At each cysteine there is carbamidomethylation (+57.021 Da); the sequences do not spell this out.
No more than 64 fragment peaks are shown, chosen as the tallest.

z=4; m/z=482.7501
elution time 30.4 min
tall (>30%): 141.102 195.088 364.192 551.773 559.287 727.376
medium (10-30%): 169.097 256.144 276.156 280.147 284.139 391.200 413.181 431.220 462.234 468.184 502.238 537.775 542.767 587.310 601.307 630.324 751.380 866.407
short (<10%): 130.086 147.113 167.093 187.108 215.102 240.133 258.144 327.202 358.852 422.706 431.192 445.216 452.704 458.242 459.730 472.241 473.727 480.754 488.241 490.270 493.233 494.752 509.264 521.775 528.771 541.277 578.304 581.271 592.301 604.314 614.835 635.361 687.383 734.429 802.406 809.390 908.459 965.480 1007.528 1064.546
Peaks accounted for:
147.113 y1 +K
276.156 y2 +E
462.234 y3 +W
559.287 y4 +P
280.147 y4(2+)
630.324 y5 +A
727.376 y6 +P
364.192 y6(2+)
195.088 b2 +HG
468.184 b5 +TGD
445.216 b9(2+)
494.752 b10(2+) +V
551.773 b12(2+) +GG
601.307 b13(2+) +V
130.086 y1-NH3
258.144 y2-H2O
541.277 y4-H2O
542.767 b12-H2O(2+)
592.301 b13-H2O(2+)
167.093 a2
141.102 internal-PA-CO
169.097 internal-PA
256.144 internal-PW-CO
284.139 internal-PW
413.181 internal-PWE
581.271 internal-PAPWE
Peptide call: HGTGDKHGVVGGVPAPWEK
P(correct): 99%
Alternatives: none close
Modified residues: none
Molecular formula: C86H130N26O25
Calculated mass: 1926.9700 Da
Error: +0.6 ppm
Backbone bonds with an ion: 11 of 18
Organism: Mus musculus
Precursor neutral mass: 1926.971 Da
Stretches of unproven order: H1-G2, T3-D5, K6-V9

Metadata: The sample was sourced from Mus musculus. Enzyme used for proteolysis: trypsin. Acquisition: HCD on LTQ.